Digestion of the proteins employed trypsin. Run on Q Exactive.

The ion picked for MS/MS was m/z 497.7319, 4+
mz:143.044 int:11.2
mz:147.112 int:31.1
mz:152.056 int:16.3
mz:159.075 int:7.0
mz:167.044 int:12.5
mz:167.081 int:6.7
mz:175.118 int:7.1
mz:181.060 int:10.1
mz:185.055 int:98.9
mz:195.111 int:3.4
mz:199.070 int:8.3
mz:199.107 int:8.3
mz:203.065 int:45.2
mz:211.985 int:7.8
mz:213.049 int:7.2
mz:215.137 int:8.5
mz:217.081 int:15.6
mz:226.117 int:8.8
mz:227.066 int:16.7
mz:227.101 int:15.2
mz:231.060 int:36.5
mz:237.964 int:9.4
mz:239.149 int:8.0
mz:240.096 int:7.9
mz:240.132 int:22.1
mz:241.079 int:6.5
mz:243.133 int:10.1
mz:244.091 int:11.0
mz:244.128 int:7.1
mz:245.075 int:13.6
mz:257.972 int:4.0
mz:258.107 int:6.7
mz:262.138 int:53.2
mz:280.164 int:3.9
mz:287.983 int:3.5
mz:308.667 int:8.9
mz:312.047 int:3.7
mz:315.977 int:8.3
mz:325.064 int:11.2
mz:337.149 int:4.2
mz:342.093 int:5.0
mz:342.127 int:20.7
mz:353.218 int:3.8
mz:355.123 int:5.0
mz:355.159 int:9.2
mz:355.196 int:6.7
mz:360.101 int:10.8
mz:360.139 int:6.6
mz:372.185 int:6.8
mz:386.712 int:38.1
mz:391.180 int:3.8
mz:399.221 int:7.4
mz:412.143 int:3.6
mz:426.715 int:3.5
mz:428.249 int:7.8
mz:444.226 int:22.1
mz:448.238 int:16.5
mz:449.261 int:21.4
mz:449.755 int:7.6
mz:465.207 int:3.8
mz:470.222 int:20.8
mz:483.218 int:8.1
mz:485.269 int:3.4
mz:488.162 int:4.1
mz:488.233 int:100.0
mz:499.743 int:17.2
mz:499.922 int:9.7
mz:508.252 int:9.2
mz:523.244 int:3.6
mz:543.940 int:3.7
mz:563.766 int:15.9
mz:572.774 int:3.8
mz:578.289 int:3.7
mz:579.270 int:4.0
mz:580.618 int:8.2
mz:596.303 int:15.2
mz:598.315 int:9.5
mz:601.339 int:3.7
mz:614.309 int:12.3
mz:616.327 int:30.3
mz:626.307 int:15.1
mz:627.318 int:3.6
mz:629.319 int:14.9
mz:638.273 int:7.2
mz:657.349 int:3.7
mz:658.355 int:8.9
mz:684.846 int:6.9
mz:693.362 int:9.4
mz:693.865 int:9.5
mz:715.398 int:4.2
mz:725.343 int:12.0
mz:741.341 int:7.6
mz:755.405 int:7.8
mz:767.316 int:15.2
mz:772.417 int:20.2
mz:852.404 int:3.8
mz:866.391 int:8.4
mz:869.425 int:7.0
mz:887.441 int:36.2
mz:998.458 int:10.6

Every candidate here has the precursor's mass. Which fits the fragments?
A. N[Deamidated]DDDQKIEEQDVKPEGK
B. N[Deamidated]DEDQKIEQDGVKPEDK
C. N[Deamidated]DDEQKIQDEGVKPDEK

N[Deamidated]DEDQKIEQDGVKPEDK, option B.

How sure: 95%
Interpreted peaks:
mz,ion
147.11,y1
199.11,internal PE-CO
203.07,a2
213.05,b2-H2O
215.14,internal IE-CO
217.08,internal DE-CO
227.07,internal DE-H2O
227.10,internal PE
231.06,b2
240.10,internal EQ-H2O
243.13,internal IE
244.09,internal DQ
244.13,y2-H2O
245.08,internal DE
258.11,internal EQ
262.14,y2
308.67,y5 2+
342.09,b3-H2O
342.13,internal PED
355.20,internal KPE
360.10,b3
372.19,internal DQK
386.71,y7 2+
391.18,y3
444.23,y8 2+
470.22,y4-H2O
485.27,internal DQKI
488.16,internal DEDQ
488.23,y4
499.74,y9-NH3 2+
508.25,y9 2+
563.77,y10-H2O 2+
572.77,y10 2+
598.32,y5-H2O
616.33,y5
629.32,y11 2+
684.85,y12-NH3 2+
693.36,y12 2+
693.87,y12 2+ iso1
715.40,y6
772.42,y7
869.43,y8-H2O
887.44,y8